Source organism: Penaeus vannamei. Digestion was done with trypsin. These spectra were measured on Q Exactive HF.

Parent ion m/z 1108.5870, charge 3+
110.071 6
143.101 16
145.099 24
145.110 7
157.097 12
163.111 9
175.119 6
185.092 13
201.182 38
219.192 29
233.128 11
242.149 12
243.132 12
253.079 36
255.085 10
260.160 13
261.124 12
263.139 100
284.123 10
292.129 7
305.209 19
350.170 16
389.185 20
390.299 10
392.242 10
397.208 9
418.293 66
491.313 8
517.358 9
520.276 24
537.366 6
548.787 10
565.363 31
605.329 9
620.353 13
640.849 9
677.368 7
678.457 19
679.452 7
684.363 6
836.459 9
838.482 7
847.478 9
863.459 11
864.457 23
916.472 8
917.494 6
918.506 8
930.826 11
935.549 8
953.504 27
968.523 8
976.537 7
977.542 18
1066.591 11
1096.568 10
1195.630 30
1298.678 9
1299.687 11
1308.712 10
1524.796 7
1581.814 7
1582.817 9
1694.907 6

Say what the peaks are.
263.139 y2
350.170 y3
418.293 b1
565.363 b2
678.457 b3
838.482 b4
953.504 b5
1066.591 b6
1195.630 b7
1308.712 b8
1524.796 b10
1581.814 b11
1694.907 b12
863.459 y13-NH3^2
390.299 a1
537.366 a2
110.071 imm H
1582.817 b11+i

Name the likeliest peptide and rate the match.
(itraq8)-LFIC(cam)DLEITDGLPHK(itraq8)DNAELASPF
Probability: 99%

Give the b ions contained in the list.
b1, b2, b3, b4, b5, b6, b7, b8, b10, b11 and b12.

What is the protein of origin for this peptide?
8-lipoxygenase (C7M84_000463, A0A423TWI3), residues 301 to 324.